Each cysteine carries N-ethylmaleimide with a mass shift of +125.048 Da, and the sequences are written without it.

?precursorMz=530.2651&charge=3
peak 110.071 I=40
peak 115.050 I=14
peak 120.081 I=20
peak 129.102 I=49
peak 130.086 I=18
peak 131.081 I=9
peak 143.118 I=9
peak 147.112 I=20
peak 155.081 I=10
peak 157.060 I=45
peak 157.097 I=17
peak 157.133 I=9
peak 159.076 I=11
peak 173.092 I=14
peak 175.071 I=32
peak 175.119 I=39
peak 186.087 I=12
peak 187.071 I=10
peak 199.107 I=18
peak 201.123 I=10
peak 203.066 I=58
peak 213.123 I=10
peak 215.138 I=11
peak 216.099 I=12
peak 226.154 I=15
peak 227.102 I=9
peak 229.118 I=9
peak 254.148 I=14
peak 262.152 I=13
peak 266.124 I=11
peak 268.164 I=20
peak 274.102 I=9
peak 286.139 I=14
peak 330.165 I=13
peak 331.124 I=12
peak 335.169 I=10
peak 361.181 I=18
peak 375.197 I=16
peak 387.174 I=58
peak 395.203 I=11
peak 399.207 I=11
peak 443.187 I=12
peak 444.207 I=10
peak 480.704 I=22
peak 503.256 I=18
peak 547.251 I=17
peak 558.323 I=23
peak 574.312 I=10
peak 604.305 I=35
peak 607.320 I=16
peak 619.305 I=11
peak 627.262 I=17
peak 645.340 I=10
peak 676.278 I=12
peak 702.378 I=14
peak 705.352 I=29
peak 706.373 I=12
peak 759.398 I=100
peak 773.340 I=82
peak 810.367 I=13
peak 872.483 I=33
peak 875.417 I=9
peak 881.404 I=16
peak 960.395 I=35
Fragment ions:
y1-H2O+	129.10
y1-NH3+	130.09
y1+	147.11
a2+	175.07
b2+	203.07
b3+	274.10
int TDL	330.17
int NTD	331.12
int NTDL	444.21
y5+	558.32
y7+	702.38
y8+	759.40
y9+	872.48
What it could be:
1. SDANTDLIGGSPKGEK, probability 90%
Molecular formula: C65H109N19O27; Calculated mass: 1587.7740 Da; Mass error: -0.4 ppm; Source protein: Monocarboxylate transporter 1 (Slc16a1, P53987); Protein positions: 220-235; Species: Rattus norvegicus; Order not fixed by the main ion series: S1-D2, N4-L7, G10-S11, P12-E15

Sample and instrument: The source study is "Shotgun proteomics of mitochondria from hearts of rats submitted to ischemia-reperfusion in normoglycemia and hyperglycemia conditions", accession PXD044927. Sample source (organism): Rattus norvegicus. Recorded for this sample: material: cardiac mitochondria; treatment: ex vivo ischemia-reperfusion; medium: hyperglycemic Krebs-Henseleit buffer. Digestion was done with trypsin. MS instrument: Q Exactive HF.